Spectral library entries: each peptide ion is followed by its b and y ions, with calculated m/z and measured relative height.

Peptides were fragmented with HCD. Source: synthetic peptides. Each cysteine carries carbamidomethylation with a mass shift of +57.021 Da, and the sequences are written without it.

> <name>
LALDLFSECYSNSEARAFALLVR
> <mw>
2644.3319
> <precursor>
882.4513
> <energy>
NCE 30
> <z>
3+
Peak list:
- 175.119:8 = y1
- 185.128:22 = b2
- 298.213:7 = b3
- 413.239:27 = b4
- 508.822:2 = y9^2
- 526.324:5 = b5
- 616.859:2 = y11^2
- 673.392:3 = b6
- 673.881:3 = y12^2
- 717.397:8 = y13^2
- 798.928:14 = y14^2
- 878.944:22 = y15^2
- 889.467:2 = b8
- 943.465:29 = y16^2
- 986.981:100 = y17^2
- 1060.515:89 = y18^2
- 1117.057:30 = y19^2
- 1174.571:38 = y20^2
- 1231.113:14 = y21^2
- 1266.631:5 = y22^2
//

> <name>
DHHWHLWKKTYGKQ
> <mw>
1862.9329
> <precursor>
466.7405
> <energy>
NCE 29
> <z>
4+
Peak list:
- 147.076:72 = y1
- 248.132:6 = y4^2
- 253.093:100 = b2
- 275.171:13 = y2
- 288.619:2 = b4^2
- 298.656:9 = y5^2
- 332.193:38 = y3
- 357.149:37 = b5^2
- 362.703:11 = y6^2
- 384.557:9 = y9^3
- 390.152:36 = b3
- 413.691:14 = b6^2
- 423.553:43 = b9^3
- 426.751:8 = y7^2
- 430.244:18 = y10^3
- 457.235:17 = b10^3
- 492.270:16 = y11^3
- 495.256:40 = y4
- 506.730:5 = b7^2
- 511.590:3 = b11^3
- 519.790:33 = y8^2
- 530.597:3 = b12^3
- 537.956:56 = y12^3
- 570.778:7 = b8^2
- 573.295:28 = b13^3
- 576.231:9 = b4
- 576.332:32 = y9^2
- 583.643:2 = y13^3
- 596.304:29 = y5
- 634.825:6 = b9^2
- 644.862:10 = y10^2
- 713.290:15 = b5
- 724.399:14 = y6
- 737.901:3 = y11^2
- 795.392:1 = b12^2
- 826.374:6 = b6
- 852.494:6 = y7
- 1012.454:2 = b7
- 1038.573:1 = y8
//

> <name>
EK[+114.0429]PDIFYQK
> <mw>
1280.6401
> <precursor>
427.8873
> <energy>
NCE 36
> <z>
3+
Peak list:
- 147.113:41 = y1
- 275.171:48 = y2
- 372.188:58 = b2
- 438.235:100 = y3
- 568.275:8 = b8^2
- 584.267:11 = b4
- 585.303:63 = y4
- 697.352:14 = b5
- 698.387:12 = y5
- 813.414:13 = y6
- 910.467:4 = y7
//

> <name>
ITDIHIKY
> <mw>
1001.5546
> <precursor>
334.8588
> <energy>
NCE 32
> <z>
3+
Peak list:
- 182.081:81 = y1
- 215.139:3 = b2
- 280.663:58 = y4^2
- 310.176:100 = y2
- 330.166:6 = b3
- 337.205:22 = y5^2
- 394.719:12 = y6^2
- 423.260:36 = y3
- 445.243:8 = y7^2
- 560.319:60 = y4
- 580.309:19 = b5
- 673.403:14 = y5
- 788.430:14 = y6
//

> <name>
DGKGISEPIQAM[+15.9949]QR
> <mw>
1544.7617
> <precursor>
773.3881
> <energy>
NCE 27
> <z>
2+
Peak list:
- 175.119:6 = y1
- 301.151:16 = b3
- 303.178:1 = y2
- 358.172:29 = b4
- 450.213:6 = y3
- 471.256:66 = b5
- 521.250:12 = y4
- 558.288:15 = b6
- 623.316:5 = y11^2
- 649.309:16 = y5
- 687.331:53 = b7
- 715.875:38 = y13^2
- 762.393:5 = y6
- 859.445:100 = y7
- 897.468:6 = b9
- 988.488:23 = y8
- 1025.526:2 = b10
- 1075.520:79 = y9
- 1096.563:2 = b11
- 1188.604:9 = y10
- 1245.626:32 = y11
//

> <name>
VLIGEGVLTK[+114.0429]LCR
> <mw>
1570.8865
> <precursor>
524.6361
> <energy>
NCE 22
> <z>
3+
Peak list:
- 175.119:2 = y1
- 213.160:32 = b2
- 326.244:2 = b3
- 335.150:2 = y2
- 396.213:2 = y5^2
- 448.234:3 = y3
- 452.755:2 = y6^2
- 530.800:2 = y8^2
- 595.322:2 = y9^2
- 623.832:28 = y10^2
- 668.398:1 = b7
- 680.374:100 = y11^2
- 690.372:2 = y4
- 736.916:13 = y12^2
- 791.419:5 = y5
- 904.503:5 = y6
//

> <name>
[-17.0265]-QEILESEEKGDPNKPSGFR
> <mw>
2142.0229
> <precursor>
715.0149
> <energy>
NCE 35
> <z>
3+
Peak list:
- 175.119:8 = y1
- 241.082:7 = b2
- 282.150:5 = y5^2
- 322.187:2 = y2
- 346.198:3 = y6^2
- 354.166:31 = b3
- 379.209:3 = y3
- 403.219:2 = y7^2
- 451.746:19 = y8^2
- 466.241:9 = y4
- 467.250:12 = b4
- 537.770:3 = y10^2
- 563.294:100 = y5
- 596.293:3 = b5
- 601.817:13 = y11^2
- 666.339:8 = y12^2
- 691.389:11 = y6
- 730.860:4 = y13^2
- 774.376:20 = y14^2
- 805.432:6 = y7
- 838.897:14 = y15^2
- 839.402:11 = b15^2
- 895.439:7 = y16^2
- 902.484:50 = y8
- 1017.511:3 = y9
- 1074.533:12 = y10
- 1202.628:3 = y11
- 1241.553:7 = b11
- 1331.670:1 = y12
//

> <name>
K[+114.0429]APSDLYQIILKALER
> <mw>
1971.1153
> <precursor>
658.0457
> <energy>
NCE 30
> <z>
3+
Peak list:
- 175.119:2 = y1
- 314.182:19 = b2
- 417.246:2 = y3
- 421.777:1 = y7^2
- 488.283:5 = y4
- 509.254:2 = b8^2
- 565.796:2 = b9^2
- 616.378:6 = y5
- 623.880:2 = y10^2
- 680.422:2 = y11^2
- 726.378:2 = b6
- 729.462:7 = y6
- 737.935:2 = y12^2
- 781.451:3 = y13^2
- 829.977:100 = y14^2
- 842.546:7 = y7
- 865.496:8 = y15^2
- 889.441:1 = b7
- 955.630:5 = y8
- 1017.500:2 = b8
- 1083.688:3 = y9
- 1130.584:2 = b9
- 1246.752:2 = y10
//

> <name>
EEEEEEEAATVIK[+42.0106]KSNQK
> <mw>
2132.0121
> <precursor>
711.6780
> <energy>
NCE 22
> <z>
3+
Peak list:
- 147.113:6 = y1
- 259.092:30 = b2
- 387.727:5 = y6^2
- 388.135:14 = b3
- 444.269:8 = y7^2
- 544.327:5 = y9^2
- 579.846:9 = y10^2
- 615.364:41 = y11^2
- 679.886:56 = y12^2
- 744.407:100 = y13^2
- 808.928:94 = y14^2
- 873.449:61 = y15^2
- 937.971:52 = y16^2
//

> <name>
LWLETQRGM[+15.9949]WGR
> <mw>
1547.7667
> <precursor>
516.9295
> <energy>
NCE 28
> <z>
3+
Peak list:
- 300.171:18 = b2
- 453.722:1 = y7^2
- 504.246:8 = y8^2
- 568.767:21 = y9^2
- 625.309:100 = y10^2
- 718.349:22 = y11^2
//

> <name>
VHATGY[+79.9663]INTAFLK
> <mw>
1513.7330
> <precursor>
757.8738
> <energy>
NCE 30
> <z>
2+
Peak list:
- 147.113:23 = y1
- 237.135:100 = b2
- 260.197:16 = y2
- 308.172:41 = b3
- 407.265:10 = y3
- 409.219:9 = b4
- 478.302:6 = y4
- 519.226:11 = b9^2
- 693.393:5 = y6
- 708.340:52 = y12^2
- 709.271:3 = b6
- 806.477:5 = y7
- 1106.528:25 = y9
- 1108.482:6 = b10
- 1207.576:39 = y10
- 1255.551:13 = b11
- 1278.613:89 = y11
- 1368.635:4 = b12
//

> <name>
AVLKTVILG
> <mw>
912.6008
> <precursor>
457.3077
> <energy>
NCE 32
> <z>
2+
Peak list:
- 171.113:30 = b2
- 189.123:84 = y2
- 284.197:9 = b3
- 306.708:2 = b6^2
- 363.250:2 = b7^2
- 412.292:15 = b4
- 513.340:28 = b5
- 612.408:93 = b6
- 630.419:5 = y6
- 725.492:100 = b7
- 743.503:13 = y7
//

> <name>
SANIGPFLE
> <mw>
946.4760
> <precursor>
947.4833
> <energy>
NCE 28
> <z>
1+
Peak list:
- 261.145:12 = y2
- 273.119:25 = b3
- 386.203:11 = b4
- 443.225:14 = b5
- 505.266:100 = y4
- 562.287:79 = y5
- 675.371:24 = y6
- 687.346:12 = b7
- 789.414:8 = y7
- 800.430:16 = b8
//